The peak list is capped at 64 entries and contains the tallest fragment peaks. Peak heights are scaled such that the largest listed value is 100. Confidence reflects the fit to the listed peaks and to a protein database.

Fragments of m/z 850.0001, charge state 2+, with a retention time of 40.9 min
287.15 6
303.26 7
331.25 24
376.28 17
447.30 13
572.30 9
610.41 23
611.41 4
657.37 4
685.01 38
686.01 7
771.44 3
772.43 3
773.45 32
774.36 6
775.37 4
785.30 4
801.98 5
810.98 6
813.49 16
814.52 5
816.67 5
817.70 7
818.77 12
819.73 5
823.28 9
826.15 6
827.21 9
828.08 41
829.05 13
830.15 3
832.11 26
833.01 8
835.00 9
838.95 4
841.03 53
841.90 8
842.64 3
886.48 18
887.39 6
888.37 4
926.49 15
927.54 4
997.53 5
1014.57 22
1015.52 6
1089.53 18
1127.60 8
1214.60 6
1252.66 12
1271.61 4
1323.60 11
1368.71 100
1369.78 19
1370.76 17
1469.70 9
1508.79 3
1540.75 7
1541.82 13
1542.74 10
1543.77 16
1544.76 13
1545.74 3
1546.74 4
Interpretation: [+229.1629]-TPGSIQLYYAK[+229.1629], 99%
Modifications: a TMT 6/10/11-plex tag on the N-terminus and a TMT 6/10/11-plex tag on K11
Elemental formula: C74[13C]8H129N15[15N]2O21
Precursor mass error: +5.8 ppm
Intensity explained: 62%
Bond coverage: 10 of 10
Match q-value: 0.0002
From protein: Growth hormone receptor (Ghr, P16882)
Protein's organism: Mus musculus
Measured neutral mass: 1697.986 Da
Residues whose order the peaks leave open: none
Fragment annotation:
m/z 303.26: a1
m/z 331.25: b1
m/z 376.28: y1
m/z 447.30: y2
m/z 572.30: b4
m/z 610.41: y3
m/z 611.41: y3 M+1
m/z 657.37: a5
m/z 685.01: y10++
m/z 773.45: y4
m/z 774.36: y4 M+1
m/z 813.49: b6
m/z 814.52: b6 M+1
m/z 841.03: prec-H2O++
m/z 886.48: y5
m/z 887.39: y5 M+1
m/z 926.49: b7
m/z 927.54: b7 M+1
m/z 997.53: y6-NH3
m/z 1014.57: y6
m/z 1015.52: y6 M+1
m/z 1089.53: b8
m/z 1127.60: y7
m/z 1214.60: y8
m/z 1252.66: b9
m/z 1271.61: y9
m/z 1323.60: b10
m/z 1368.71: y10
m/z 1369.78: y10 M+1

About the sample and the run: The sample under study is from Mus musculus. The proteins were cleaved with trypsin. MS/MS on LTQ Orbitrap Velos, fragmentation by CID. Expect fragment mass errors of up to 0.5 m/z.